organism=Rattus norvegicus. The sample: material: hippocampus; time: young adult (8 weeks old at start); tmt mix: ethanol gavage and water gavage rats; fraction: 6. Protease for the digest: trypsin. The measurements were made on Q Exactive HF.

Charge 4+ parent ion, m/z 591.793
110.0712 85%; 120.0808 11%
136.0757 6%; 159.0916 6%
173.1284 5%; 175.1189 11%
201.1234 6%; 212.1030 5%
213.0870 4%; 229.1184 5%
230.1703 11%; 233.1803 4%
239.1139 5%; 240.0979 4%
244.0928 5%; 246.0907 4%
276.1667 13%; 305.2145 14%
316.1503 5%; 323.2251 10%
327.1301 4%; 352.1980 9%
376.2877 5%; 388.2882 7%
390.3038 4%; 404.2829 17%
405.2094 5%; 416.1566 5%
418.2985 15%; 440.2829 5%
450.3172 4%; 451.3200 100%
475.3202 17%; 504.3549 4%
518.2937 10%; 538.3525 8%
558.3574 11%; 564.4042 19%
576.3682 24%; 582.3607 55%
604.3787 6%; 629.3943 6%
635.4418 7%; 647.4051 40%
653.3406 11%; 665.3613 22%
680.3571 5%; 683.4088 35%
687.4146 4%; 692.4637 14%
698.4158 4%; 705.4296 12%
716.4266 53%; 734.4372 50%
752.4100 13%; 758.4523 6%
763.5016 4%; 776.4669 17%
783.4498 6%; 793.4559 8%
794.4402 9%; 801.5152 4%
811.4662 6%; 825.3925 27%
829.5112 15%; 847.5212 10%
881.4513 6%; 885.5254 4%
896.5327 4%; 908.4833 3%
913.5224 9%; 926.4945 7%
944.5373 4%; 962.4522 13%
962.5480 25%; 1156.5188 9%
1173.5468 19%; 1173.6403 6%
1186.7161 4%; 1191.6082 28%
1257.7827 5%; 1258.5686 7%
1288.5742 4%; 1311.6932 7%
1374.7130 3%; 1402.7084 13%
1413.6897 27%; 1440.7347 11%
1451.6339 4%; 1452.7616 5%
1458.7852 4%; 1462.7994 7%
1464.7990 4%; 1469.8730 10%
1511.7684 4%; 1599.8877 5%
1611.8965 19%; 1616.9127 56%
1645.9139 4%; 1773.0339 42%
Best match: [TMTpro]-IWTAHYDPNHC[Carbamidomethyl]FIETR
Chance of being right: 0.99
Mods: a TMTpro tag on the N-terminus and carbamidomethylation on C11 | Formula: C101[13C]7H155N27[15N]2O29S | Bond coverage: 14 of 15 | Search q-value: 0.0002 | Organism: Rattus norvegicus | Neutral mass: 2363.143 Da
Ion assignments: 110.07 Imm-H, 120.08 Imm-F, 136.08 Imm-Y, 159.09 Imm-W, 175.12 y1, 276.17 y2, 305.21 intact tag, 327.13 DPN internal, 390.30 a1, 405.21 y3, 416.16 HYD internal, 418.30 b1, 518.29 y4, 604.38 b2, 665.36 y5, 687.41 b3-18, 705.43 b3, 758.45 b4-18, 776.47 b4, 825.39 y6, 885.53 a5, 913.52 b5, 962.45 y7, 1156.52 y9-17, 1173.55 y9, 1191.61 b7, 1288.57 y10, 1374.71 a9, 1402.71 b9, 1451.63 y11